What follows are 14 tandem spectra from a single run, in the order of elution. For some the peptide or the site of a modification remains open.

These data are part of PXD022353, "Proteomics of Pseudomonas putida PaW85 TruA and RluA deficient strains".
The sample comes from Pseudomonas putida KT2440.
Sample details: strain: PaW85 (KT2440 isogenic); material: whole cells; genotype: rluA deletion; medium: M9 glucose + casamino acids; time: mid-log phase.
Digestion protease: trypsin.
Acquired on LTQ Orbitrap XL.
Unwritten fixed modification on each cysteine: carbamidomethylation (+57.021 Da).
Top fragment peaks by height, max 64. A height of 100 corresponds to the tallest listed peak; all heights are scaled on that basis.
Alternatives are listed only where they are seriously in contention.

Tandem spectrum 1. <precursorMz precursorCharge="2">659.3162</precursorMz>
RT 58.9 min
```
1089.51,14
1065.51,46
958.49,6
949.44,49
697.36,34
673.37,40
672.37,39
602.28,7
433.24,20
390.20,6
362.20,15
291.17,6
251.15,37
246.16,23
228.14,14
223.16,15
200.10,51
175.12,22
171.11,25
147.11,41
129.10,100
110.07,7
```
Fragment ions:
mz,ion
147.11,y1 +K
390.20,y4 +AGD
697.36,y7 +GHL
1089.51,y10 +DNY
602.28,y11 2+ +N
228.14,b2 +IN
129.10,y1-H2O
110.07,imm. H
Interpretation: INDNYGHLAGDK as its M+1 isotope (confidence 0.90)
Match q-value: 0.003; Protein's organism: Pseudomonas putida; Precursor neutral mass: 1316.618 Da (M+1 peak)

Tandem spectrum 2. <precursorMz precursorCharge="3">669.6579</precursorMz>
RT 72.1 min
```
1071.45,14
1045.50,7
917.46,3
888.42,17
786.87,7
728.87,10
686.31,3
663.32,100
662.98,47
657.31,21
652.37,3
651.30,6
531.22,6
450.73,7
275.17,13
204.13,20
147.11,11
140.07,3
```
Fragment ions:
mz,ion
147.11,y1 +K
204.13,y2 +G
275.17,y3 +A
652.37,y6 +TYL
728.87,y13 2+
888.42,y16 2+ +GFD
450.73,y8-NH3 2+
531.22,b5-H2O
1071.45,b10-NH3
662.98,parent-H2O 3+
663.32,parent-NH3 3+
Interpretation: QTGFDNRGPDQHTYLAGK as its M+2 isotope (confidence 0.90)
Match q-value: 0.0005; Protein's organism: Pseudomonas putida; Precursor neutral mass: 2005.952 Da (M+2 peak)

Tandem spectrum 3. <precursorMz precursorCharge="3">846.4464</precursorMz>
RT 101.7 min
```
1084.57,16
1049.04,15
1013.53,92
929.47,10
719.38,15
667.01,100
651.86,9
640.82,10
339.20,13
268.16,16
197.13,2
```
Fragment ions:
mz,ion
929.47,y18 2+
1013.53,y20 2+ +PA
1049.04,y21 2+ +A
1084.57,y22 2+ +A
197.13,internal PV
268.16,internal APV
339.20,internal APVA
Interpretation: TAPVAAPAPASTFTSQAQTRPAAPAR as its M+1 isotope (confidence 0.60)
Precursor neutral mass: 2536.317 Da (M+1 peak)

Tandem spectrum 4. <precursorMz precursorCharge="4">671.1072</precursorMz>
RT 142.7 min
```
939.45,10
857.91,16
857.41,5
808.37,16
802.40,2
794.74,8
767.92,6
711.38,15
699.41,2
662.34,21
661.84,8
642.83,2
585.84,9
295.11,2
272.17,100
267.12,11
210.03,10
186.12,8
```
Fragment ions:
mz,ion
802.40,y7
939.45,y8 +H
661.84,y12 2+
711.38,y13 2+ +V
767.92,y14 2+ +I
794.74,y22 3+
Interpretation: LGKGFDEVDGKIVLQAAHEQDLAAR as its M+1 isotope (confidence 0.90)
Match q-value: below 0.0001; Protein's organism: Pseudomonas putida; Precursor neutral mass: 2680.400 Da (M+1 peak)

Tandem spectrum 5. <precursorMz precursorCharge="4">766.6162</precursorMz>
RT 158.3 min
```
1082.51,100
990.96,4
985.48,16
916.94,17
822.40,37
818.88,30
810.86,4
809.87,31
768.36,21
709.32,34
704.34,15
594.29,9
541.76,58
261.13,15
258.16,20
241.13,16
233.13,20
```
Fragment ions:
mz,ion
594.29,y5
709.32,y6 +D
822.40,y7 +I
985.48,y8 +Y
1082.51,y9 +P
541.76,y9 2+
258.16,b2 +TR
704.34,b5 +PWY
768.36,b14 2+
818.88,b15 2+ +T
241.13,b2-NH3
809.87,b15-H2O 2+
916.94,b17-H2O 2+
Interpretation: TRPWYKDGMNASGATLTEPYIDMTTNK as its M+2 isotope (confidence 0.80); alternatively TRPWYKDGM(ox)NAAGATLTEPYIDMTTNK as its M+2 isotope (confidence 0.10)
Different peptides fit this precursor.
Precursor neutral mass: 3062.436 Da (M+2 peak)

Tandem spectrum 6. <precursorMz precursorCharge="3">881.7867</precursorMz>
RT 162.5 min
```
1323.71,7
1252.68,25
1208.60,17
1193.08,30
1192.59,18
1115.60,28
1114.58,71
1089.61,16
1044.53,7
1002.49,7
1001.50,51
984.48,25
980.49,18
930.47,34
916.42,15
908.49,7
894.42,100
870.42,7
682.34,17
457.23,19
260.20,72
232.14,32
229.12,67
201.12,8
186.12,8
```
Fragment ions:
mz,ion
260.20,y2 +IK
682.34,y6
894.42,y8 +PN(deam)
980.49,y17 2+
1044.53,y18 2+ +K
229.12,b2 +VE
457.23,b4 +LD
1208.60,b10
1192.59,b21 2+
201.12,a2
Interpretation: VELDVKFDFDKSVVKPN(deam)SYGDIK (confidence 0.90)
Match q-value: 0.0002; Protein's organism: Pseudomonas putida; Precursor neutral mass: 2642.338 Da

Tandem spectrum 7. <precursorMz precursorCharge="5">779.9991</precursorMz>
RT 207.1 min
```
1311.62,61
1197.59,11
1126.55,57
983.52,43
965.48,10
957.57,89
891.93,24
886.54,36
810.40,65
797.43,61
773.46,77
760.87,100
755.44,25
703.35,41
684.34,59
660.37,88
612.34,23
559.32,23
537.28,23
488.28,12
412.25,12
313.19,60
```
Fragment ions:
mz,ion
703.35,y13 2+
760.87,y14 2+ +D
810.40,y15 2+ +V
891.93,y16 2+ +Y
965.48,y17 2+ +F
983.52,b18 2+
Interpretation: LKGHGIPVYELNSVSELEFYVDGADESDAHLHLIK as its M+1 isotope (confidence 0.60)
Precursor neutral mass: 3894.959 Da (M+1 peak)

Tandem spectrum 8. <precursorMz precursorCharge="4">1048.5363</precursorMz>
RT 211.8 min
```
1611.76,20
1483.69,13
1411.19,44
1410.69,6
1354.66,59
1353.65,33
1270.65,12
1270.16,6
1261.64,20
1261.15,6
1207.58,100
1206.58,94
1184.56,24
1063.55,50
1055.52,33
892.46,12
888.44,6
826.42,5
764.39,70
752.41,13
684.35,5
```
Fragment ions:
mz,ion
764.39,y6
892.46,y7 +Q
1055.52,y8 +Y
1184.56,y9 +E
1354.66,y11 +GL
826.42,y14 2+ +PLS
1063.55,b21 2+
1270.16,b25 2+
1261.15,b25-H2O 2+
1261.64,b25-NH3 2+
Interpretation: MIAPSQVEHGVLDGSLHVGVVPQTSPLSGLEYQPLYSER as its M+1 isotope (confidence 0.55)
Precursor neutral mass: 4190.116 Da (M+1 peak)

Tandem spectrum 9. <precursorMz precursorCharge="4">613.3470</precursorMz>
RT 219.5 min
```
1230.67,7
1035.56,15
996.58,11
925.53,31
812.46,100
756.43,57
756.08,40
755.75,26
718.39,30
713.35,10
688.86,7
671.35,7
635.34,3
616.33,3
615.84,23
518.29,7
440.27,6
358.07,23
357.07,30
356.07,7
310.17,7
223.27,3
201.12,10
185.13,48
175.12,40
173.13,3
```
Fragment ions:
mz,ion
175.12,y1 +R
440.27,y3 +HK
812.46,y7
925.53,y8 +L
996.58,y9 +A
1230.67,y11 +YA
615.84,y11 2+
755.75,y20 3+
185.13,b2 +AI
718.39,b13-H2O 2+
756.08,y20 3+ 13C
Interpretation: AILASRPQPWVYAALGALMHKR as its M+1 isotope (confidence 0.90)
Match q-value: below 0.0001; Protein's organism: Pseudomonas putida; Precursor neutral mass: 2449.359 Da (M+1 peak)

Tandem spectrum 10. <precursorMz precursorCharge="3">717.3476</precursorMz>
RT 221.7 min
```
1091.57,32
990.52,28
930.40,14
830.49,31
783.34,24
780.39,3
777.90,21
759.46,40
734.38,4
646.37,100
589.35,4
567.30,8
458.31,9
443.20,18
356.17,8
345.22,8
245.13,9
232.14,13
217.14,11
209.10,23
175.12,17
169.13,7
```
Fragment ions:
mz,ion
175.12,y1 +R
232.14,y2 +G
345.22,y3 +L
458.31,y4 +L
589.35,y5 +M
646.37,y6 +G
759.46,y7 +I
830.49,y8 +A
990.52,y9 +C
1091.57,y10 +T
209.10,b2 +AH
356.17,b3 +F
443.20,b4 +S
783.34,b7 +PEN
930.40,b8 +F
217.14,internal ML-CO
245.13,internal ML
Interpretation: AHFSPENFQTCAIGMLLGR as its M+1 isotope (confidence 0.98)
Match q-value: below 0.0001; Protein's organism: Pseudomonas putida; Precursor neutral mass: 2149.021 Da (M+1 peak)

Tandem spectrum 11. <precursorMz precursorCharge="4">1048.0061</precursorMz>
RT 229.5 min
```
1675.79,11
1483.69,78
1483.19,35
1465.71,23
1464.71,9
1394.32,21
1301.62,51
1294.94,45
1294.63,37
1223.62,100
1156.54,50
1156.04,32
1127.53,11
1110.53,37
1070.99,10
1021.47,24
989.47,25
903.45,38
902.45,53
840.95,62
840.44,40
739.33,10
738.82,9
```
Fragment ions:
mz,ion
1127.53,y10
1021.47,y17 2+
1070.99,y18 2+ +V
1156.04,y20 2+ +GL
1483.19,y26 2+
1110.53,b9
1223.62,b10 +L
1464.71,b25-H2O 2+
1156.54,y20 2+ 13C
1483.69,y26 2+ 13C
Interpretation: KYYANVNWALPISDNQGLVFDFNIYDTKSEGSAEYR as its M+1 isotope (confidence 0.55)
Precursor neutral mass: 4187.995 Da (M+1 peak)

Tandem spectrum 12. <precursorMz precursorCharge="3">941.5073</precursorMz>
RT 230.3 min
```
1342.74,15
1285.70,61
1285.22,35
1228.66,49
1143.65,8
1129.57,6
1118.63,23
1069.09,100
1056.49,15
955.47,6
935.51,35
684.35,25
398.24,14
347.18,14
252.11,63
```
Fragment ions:
mz,ion
1069.09,y20 2+
1118.63,y21 2+ +V
1228.66,y23 2+ +GY
1285.22,y24 2+ +I
252.11,b2 +HN
684.35,b6
347.18,b3-H2O
Interpretation: HNIGYVPQDIQLLAGTLRDNLVSGAR as its M+2 isotope (confidence 0.40); alternatively HNLGYVPQDIQLLAGTLRDNLVSGAR as its M+2 isotope (confidence 0.20)
I/L variants: identical fragment masses.
Precursor neutral mass: 2821.500 Da (M+2 peak)

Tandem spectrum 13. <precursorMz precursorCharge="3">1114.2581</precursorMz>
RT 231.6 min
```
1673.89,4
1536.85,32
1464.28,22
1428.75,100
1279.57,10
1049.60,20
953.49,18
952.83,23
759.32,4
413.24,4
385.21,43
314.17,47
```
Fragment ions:
mz,ion
1536.85,y17
1673.89,y18 +H
1049.60,y22 2+
1428.75,y28 2+
1464.28,y29 2+ +A
314.17,b3 +VDV
413.24,b4 +V
385.21,internal DVVA
759.32,internal PCEQIM
Interpretation: VDVVAPCEQIMPTLLHPAAAAAVQGGLEGLGVR as its M+1 isotope (confidence 0.60)
Precursor neutral mass: 3339.752 Da (M+1 peak)

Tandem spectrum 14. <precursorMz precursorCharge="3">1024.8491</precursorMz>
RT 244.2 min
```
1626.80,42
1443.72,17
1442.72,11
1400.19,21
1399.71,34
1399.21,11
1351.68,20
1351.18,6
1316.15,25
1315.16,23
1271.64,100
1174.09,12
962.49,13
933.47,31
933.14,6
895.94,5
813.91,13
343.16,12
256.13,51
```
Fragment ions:
mz,ion
1442.72,y11
1626.80,y13 +PS
813.91,y13 2+
1271.64,y21 2+
1315.16,y22 2+ +S
1399.21,y24 2+ +PA
933.14,y24 3+
256.13,b3-H2O
343.16,internal VDQ
933.47,y24 3+ 13C
1399.71,y24 2+ 13C
1443.72,y11 13C
Interpretation: SVSPASPVDQSLLYPSPYKEFWQAFAR as its M+2 isotope (confidence 0.60)
Precursor neutral mass: 3071.525 Da (M+2 peak)